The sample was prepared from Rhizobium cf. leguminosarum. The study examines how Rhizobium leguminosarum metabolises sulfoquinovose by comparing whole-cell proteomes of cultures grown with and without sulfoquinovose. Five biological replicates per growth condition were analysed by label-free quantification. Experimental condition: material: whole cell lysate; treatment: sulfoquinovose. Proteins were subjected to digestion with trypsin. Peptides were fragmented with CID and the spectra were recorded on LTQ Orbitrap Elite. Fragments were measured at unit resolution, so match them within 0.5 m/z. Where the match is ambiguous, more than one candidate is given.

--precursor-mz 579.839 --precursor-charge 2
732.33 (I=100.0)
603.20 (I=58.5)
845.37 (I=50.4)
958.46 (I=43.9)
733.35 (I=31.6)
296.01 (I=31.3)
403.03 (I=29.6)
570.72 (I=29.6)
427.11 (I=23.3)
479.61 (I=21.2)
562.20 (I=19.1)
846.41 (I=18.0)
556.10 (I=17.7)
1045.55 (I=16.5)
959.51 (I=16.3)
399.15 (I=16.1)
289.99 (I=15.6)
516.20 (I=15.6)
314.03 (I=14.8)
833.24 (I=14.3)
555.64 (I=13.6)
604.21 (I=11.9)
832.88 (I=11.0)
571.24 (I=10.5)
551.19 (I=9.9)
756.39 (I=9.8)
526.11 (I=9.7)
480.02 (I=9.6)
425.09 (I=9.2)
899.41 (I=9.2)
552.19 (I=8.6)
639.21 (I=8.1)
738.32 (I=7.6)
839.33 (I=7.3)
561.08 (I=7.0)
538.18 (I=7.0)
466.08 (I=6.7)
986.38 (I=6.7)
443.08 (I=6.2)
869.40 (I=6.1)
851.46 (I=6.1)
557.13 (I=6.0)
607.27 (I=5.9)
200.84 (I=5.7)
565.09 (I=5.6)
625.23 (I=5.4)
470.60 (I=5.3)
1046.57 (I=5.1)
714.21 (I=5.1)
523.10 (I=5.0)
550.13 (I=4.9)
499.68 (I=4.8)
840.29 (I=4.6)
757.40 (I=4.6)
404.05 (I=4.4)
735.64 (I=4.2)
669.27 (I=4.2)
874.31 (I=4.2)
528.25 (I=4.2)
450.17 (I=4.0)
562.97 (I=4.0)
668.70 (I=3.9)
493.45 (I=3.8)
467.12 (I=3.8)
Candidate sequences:
- ISLLESLLDR [0.99]
Modified residues: none
Calculated mass: 1157.6656 Da
Matched intensity: 72%
Backbone bonds with an ion: 8 of 9
Neutral mass: 1157.663 Da
Residues whose order the peaks leave open: D9-R10
Matched peaks:
732.33 (I=100.0) <y6>
603.20 (I=58.5) <y5>
845.37 (I=50.4) <y7>
958.46 (I=43.9) <y8>
733.35 (I=31.6) <y6 13C>
296.01 (I=31.3) <b3-H2O>
403.03 (I=29.6) <y3>
570.72 (I=29.6) <p-H2O++>
427.11 (I=23.3) <b4>
479.61 (I=21.2) <y8++>
562.20 (I=19.1) <unknown>
846.41 (I=18.0) <y7 13C>
556.10 (I=17.7) <b5>
1045.55 (I=16.5) <y9>
959.51 (I=16.3) <y8 13C>
399.15 (I=16.1) <a4>
289.99 (I=15.6) <y2>
516.20 (I=15.6) <y4>
314.03 (I=14.8) <b3>
833.24 (I=14.3) <unknown>
555.64 (I=13.6) <unknown>
604.21 (I=11.9) <y5 13C>
832.88 (I=11.0) <unknown>
571.24 (I=10.5) <unknown>
551.19 (I=9.9) <unknown>
756.39 (I=9.8) <b7>
526.11 (I=9.7) <unknown>
480.02 (I=9.6) <unknown>
425.09 (I=9.2) <unknown>
899.41 (I=9.2) <unknown>
552.19 (I=8.6) <unknown>
639.21 (I=8.1) <unknown>
738.32 (I=7.6) <b7-H2O>
839.33 (I=7.3) <unknown>
561.08 (I=7.0) <unknown>
538.18 (I=7.0) <b5-H2O>
466.08 (I=6.7) <unknown>
986.38 (I=6.7) <unknown>
443.08 (I=6.2) <unknown>
869.40 (I=6.1) <b8>
851.46 (I=6.1) <b8-H2O>
557.13 (I=6.0) <b5 13C>
607.27 (I=5.9) <unknown>
200.84 (I=5.7) <unknown>
565.09 (I=5.6) <unknown>
625.23 (I=5.4) <b6-H2O>
470.60 (I=5.3) <unknown>
1046.57 (I=5.1) <y9 13C>
714.21 (I=5.1) <y6-H2O>
523.10 (I=5.0) <unknown>
550.13 (I=4.9) <unknown>
499.68 (I=4.8) <unknown>
840.29 (I=4.6) <unknown>
757.40 (I=4.6) <b7 13C>
404.05 (I=4.4) <y3 13C>
735.64 (I=4.2) <unknown>
669.27 (I=4.2) <unknown>
874.31 (I=4.2) <unknown>
528.25 (I=4.2) <a5>
450.17 (I=4.0) <unknown>
562.97 (I=4.0) <unknown>
668.70 (I=3.9) <unknown>
493.45 (I=3.8) <unknown>
467.12 (I=3.8) <unknown>